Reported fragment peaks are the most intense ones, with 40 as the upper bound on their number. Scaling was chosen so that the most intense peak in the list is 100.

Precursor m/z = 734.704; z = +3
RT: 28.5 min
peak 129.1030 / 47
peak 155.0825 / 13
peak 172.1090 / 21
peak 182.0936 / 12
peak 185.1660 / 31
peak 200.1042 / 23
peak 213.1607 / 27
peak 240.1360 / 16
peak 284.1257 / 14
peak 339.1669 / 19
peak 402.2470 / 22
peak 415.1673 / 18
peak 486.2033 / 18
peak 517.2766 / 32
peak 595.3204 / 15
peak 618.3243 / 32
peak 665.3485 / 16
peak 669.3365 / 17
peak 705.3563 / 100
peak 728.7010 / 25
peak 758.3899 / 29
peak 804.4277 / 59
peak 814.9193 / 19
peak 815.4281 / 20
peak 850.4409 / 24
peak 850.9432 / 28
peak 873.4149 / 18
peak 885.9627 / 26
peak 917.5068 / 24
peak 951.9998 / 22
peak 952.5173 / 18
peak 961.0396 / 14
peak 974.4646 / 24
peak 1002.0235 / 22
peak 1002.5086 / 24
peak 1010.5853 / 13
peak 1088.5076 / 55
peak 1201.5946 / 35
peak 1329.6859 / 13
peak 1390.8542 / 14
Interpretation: QATMAAAVEKINTDYTVYGR
ID confidence: near certain
Lower-ranked matches: none
Monoisotopic mass: 2201.0787 Da | Matched intensity: 44%
Annotation:
595.32,y5+
758.39,y6+
974.46,y8+
1088.51,y9+
1201.59,y10+
814.92,y14++
850.44,y15++
885.96,y16++
200.10,b2+
873.41,b9+
1329.69,b13+
665.35,b13++
182.09,b2-H2O+
284.13,b3-NH3+
415.17,b4-NH3+
486.20,b5-NH3+
172.11,a2+
728.70,prec-H2O+++
815.43,y14++ M+1
850.94,y15++ M+1
Probable co-eluting peptide: LVTPEGKPVSVVALKEGDTVLVSTDVAGR, charge 4, m/z 734.92; its peaks: b2+ 213.16, y4+ 402.25, y5+ 517.28, y6+ 618.32, y7+ 705.36, y8+ 804.43, y9+ 917.51

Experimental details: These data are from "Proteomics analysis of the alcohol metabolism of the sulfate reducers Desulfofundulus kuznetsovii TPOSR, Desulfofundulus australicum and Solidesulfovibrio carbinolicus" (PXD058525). Sample details: material: cells; genotype: wild type; treatment: electron donor: ethanol; dose: 20 mM; medium: sulfate basal medium with cobalt and vitamin B12; time: mid-exponential phase. The proteins had been digested by trypsin. The fragmentation method was HCD, and the measurements were made on Orbitrap Exploris 480.